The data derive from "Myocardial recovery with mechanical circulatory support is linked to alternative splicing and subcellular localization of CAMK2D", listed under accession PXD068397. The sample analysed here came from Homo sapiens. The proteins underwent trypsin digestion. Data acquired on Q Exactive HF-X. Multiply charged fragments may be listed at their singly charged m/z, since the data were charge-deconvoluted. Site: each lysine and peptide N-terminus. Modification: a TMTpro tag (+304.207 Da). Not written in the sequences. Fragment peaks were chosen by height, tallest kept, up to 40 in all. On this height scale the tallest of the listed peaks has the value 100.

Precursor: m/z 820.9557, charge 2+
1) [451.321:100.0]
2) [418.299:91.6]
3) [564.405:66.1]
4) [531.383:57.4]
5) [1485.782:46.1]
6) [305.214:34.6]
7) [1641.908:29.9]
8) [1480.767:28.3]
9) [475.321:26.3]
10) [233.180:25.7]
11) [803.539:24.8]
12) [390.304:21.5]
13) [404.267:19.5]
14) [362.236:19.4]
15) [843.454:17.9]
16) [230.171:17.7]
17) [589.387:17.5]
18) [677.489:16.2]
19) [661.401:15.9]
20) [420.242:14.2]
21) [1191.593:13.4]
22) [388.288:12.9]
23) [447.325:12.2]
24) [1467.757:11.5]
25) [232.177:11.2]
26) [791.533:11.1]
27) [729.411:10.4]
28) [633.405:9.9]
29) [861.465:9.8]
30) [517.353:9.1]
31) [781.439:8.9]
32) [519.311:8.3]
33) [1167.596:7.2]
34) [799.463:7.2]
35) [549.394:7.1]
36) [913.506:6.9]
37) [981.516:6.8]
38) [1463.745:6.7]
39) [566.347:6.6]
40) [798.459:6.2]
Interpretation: GIWHNYDK [99%]
Molecular formula: C64[13C]14H115N15[15N]4O19 | Calculated monoisotopic mass: 1639.8968 Da | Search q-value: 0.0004 | From protein: Creatine kinase S-type, mitochondrial (CKMT2, P17540) | Order not shown by the fragments: none
Assignments: [(305.21, "cleaved tag"), (362.24, "b(1)"), (447.33, "a(2)"), (451.32, "y(1)"), (475.32, "b(2)"), (566.35, "y(2)"), (633.41, "a(3)"), (661.40, "b(3)"), (729.41, "y(3)"), (798.46, "b(4)"), (843.45, "y(4)")]